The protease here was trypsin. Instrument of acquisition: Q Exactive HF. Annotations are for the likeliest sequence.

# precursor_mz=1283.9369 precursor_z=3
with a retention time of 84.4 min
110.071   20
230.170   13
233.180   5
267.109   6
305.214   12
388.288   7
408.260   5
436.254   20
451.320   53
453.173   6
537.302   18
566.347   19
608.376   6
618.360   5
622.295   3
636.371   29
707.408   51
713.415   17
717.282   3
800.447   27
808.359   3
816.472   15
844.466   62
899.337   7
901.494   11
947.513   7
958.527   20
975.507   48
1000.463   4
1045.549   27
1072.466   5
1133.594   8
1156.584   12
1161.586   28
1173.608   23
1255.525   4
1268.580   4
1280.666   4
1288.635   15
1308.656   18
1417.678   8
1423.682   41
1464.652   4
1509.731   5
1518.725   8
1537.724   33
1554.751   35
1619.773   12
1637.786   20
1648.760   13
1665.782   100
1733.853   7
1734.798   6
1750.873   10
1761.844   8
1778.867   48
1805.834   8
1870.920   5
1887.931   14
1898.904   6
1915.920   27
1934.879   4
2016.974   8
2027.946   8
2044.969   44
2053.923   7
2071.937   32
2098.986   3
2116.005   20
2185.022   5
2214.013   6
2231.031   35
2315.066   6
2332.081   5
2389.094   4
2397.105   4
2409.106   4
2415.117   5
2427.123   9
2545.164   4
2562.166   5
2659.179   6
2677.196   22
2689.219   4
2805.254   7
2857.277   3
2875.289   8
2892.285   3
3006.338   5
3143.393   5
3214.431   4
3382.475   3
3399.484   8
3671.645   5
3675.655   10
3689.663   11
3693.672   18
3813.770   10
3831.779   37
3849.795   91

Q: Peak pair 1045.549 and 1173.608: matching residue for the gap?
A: That is a gap of 128.059, so it matches glutamine (Q) (residue mass 128.059).

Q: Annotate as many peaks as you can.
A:
ion	m/z
immonium H	110.07
int(HE)	267.11
cleaved tag	305.21
a1	408.26
b1	436.25
y1	451.32
int(HEAD)	453.17
b2	537.30
y2	566.35
a3	608.38
b3-18	618.36
b3	636.37
b4	707.41
y3	713.42
y4	800.45
a5	816.47
b5	844.47
y5	901.49
a6	947.51
b6	975.51
y7	1045.55
a7	1133.59
y8-17	1156.58
b7	1161.59
y8	1173.61
a8	1280.67
y9	1288.64
b8	1308.66
y10	1417.68
b9	1423.68
a10	1509.73
y11	1518.73
b10	1537.72
y12	1619.77
a11	1637.79
b11-17	1648.76
b11	1665.78
y13	1734.80
a12	1750.87
b12-17	1761.84
b12	1778.87
y14	1805.83
a13	1887.93
b13-17	1898.90
b13	1915.92
y15	1934.88
a14	2016.97
b14-17	2027.95
b14	2044.97
y16-18	2053.92
y16	2071.94
b15-17	2098.99
b15	2116.01
y17	2185.02
b16-17	2214.01
b16	2231.03
b17-17	2315.07
b17	2332.08
y19-18	2409.11
b18-18	2415.12
y19	2427.12
b19-17	2545.16
b19	2562.17
b20-18	2659.18
b20	2677.20
y21	2689.22
b21	2805.25
y22-18	2857.28
y22	2875.29
b22	2892.29
y23	3006.34
y24	3143.39
y25	3214.43
b27-17	3382.48
b27	3399.48
precursor	3849.80

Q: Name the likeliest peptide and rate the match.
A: {"[TMTpro]-MTVAHMWFDNQIHEADTTEDQSGTSFDK[TMTpro]": "99%"}

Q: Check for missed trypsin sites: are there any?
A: No.

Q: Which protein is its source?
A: Sodium/potassium-transporting ATPase subunit alpha-3 (Atp1a3, P06687), residues 376 to 403.

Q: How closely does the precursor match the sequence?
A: The expected m/z is 1283.9375, making the error -0.5 ppm.

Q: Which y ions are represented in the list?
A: y1, y2, y3, y4, y5, y7, y8, y9, y10, y11, y12, y13, y14, y15, y16, y17, y19, y21, y22, y23, y24 and y25.